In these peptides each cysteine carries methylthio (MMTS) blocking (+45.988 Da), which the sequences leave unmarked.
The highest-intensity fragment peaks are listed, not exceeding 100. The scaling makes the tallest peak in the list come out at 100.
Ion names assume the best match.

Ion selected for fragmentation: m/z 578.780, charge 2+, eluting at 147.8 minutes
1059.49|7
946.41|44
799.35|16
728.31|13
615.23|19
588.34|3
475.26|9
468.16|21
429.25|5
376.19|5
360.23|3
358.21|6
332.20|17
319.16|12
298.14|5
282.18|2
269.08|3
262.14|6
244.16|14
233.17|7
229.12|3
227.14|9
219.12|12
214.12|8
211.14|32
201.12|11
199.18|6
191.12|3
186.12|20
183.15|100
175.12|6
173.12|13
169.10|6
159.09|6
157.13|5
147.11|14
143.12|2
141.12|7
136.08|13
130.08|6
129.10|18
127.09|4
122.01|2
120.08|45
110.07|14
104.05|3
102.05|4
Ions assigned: 120.08 (immonium F); 147.11 (y1); 183.15 (a2); 211.14 (b2); 262.14 (y2); 319.16 (y3); 332.20 (int(IFA)); 358.21 (b3); 429.25 (b4); 468.16 (y4); 615.23 (y5); 728.31 (y6); 799.35 (y7); 946.41 (y8); 1059.49 (y9)
Match: PIFALFCGDK (near certain, 99%)
PTMs: only the fixed ones
Calculated monoisotopic mass: 1155.5457 Da
Bonds covered: 9 of 9
Organism: Gallus gallus
Residues whose order the peaks leave open: none

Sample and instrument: The sample analysed here came from Gallus gallus. Sample conditions: strain: specific-pathogen-free White Leghorn; material: spleen; time: 4 days post-infection. Protease for the digest: trypsin. The mass spectrometer used for acquisition was Q Exactive.